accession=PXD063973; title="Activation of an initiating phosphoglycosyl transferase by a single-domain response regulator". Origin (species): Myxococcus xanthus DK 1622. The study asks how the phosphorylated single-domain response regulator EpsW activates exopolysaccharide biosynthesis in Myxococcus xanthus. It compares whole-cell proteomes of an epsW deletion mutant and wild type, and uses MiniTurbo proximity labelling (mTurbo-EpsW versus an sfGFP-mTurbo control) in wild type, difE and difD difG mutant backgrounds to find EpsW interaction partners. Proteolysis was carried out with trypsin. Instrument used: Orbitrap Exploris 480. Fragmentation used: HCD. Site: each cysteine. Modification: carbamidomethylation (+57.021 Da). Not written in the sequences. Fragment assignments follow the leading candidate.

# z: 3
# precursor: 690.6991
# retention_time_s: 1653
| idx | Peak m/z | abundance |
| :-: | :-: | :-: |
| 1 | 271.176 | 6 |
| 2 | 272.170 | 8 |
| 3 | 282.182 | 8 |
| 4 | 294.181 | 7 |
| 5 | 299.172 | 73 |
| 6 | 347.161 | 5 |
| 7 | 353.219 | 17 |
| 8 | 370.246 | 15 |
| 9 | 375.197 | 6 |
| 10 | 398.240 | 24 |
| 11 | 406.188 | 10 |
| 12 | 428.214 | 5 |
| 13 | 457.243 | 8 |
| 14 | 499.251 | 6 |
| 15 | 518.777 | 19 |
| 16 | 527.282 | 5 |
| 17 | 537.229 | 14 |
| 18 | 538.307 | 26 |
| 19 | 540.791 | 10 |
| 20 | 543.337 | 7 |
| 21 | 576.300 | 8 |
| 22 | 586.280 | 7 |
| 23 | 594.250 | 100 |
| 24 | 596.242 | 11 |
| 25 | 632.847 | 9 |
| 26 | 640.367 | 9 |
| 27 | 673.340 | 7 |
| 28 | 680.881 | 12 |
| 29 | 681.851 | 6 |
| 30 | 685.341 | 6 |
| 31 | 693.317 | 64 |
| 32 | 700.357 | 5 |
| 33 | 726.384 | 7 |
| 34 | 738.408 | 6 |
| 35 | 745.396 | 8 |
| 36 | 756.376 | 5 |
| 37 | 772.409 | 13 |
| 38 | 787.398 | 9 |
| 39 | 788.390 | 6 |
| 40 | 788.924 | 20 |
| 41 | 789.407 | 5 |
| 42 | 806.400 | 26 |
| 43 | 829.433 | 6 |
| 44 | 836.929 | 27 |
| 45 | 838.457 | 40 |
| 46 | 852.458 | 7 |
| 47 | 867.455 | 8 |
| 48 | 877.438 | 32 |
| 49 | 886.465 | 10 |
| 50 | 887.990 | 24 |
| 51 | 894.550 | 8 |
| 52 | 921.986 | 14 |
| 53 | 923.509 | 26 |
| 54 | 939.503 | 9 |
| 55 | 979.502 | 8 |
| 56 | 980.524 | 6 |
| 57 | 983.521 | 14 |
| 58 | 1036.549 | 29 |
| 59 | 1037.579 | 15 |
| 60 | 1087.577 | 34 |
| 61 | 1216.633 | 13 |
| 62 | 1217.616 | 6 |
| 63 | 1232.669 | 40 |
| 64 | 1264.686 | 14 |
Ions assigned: {"271.176": "a3", "282.182": "int(PIA)", "299.172": "b3", "347.161": "y6++", "370.246": "a4", "398.240": "b4", "406.188": "y3", "527.282": "b5", "537.229": "y4", "540.791": "b11++", "594.250": "y5", "632.847": "b13++", "680.881": "b14-NH3++", "693.317": "y6", "726.384": "b8", "772.409": "y15++", "806.400": "y7", "836.929": "y16++", "877.438": "y8", "886.465": "y17++", "921.986": "y18++", "983.521": "b10", "1087.577": "y10", "1216.633": "y11", "1264.686": "b13"}
Suggested sequence: LNAVEGAAKEPIAIVGMACR (0.99)
PTMs: only the fixed ones; Theoretical neutral mass: 2069.0762 Da; Precursor mass error: -0.3 ppm; Matched intensity: 55%; Backbone bonds with an ion: 14 of 19; Stretches of unproven order: L1-N2, G6-A8, A18-R20